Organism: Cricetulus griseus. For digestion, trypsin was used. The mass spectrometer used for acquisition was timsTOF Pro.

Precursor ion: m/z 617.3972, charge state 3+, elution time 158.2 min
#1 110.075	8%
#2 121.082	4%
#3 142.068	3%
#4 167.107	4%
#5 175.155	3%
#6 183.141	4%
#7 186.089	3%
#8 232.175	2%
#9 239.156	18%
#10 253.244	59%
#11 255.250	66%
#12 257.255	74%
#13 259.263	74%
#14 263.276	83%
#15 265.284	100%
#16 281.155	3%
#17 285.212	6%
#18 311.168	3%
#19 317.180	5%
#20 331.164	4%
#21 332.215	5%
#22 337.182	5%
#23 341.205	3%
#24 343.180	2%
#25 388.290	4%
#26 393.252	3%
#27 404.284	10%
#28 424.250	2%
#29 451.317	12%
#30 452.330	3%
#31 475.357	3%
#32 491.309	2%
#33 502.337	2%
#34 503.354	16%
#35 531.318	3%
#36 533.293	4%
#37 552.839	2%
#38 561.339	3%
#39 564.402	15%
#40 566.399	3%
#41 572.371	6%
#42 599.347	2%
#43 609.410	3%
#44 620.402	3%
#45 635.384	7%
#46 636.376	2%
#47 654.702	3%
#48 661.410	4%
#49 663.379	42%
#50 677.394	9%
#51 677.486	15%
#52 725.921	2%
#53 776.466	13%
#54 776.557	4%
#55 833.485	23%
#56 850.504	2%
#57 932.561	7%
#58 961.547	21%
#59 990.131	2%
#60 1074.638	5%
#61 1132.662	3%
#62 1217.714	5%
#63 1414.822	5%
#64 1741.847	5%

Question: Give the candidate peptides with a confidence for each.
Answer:
* (+304.21)-VVC(+57.02)IGQIVLLK(+304.21) (0.99)

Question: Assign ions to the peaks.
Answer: 663.379 b3+, 833.485 b5+, 961.547 b6+, 503.354 b2+, 677.486 y3+, 564.402 y2+, 776.466 b4+, 451.317 y1+, 404.284 b1+, 635.384 a3+, 1074.638 b7+, 776.557 y4+, 475.357 a2+

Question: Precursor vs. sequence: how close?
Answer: From the calculated m/z, 617.3979, an error of -1.2 ppm follows.

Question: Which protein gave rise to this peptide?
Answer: Solute carrier family 2, facilitated glucose transporter member 9 (I79_002071, G3GWE9), residues 438 to 448; number of other genes with the same peptide: 2.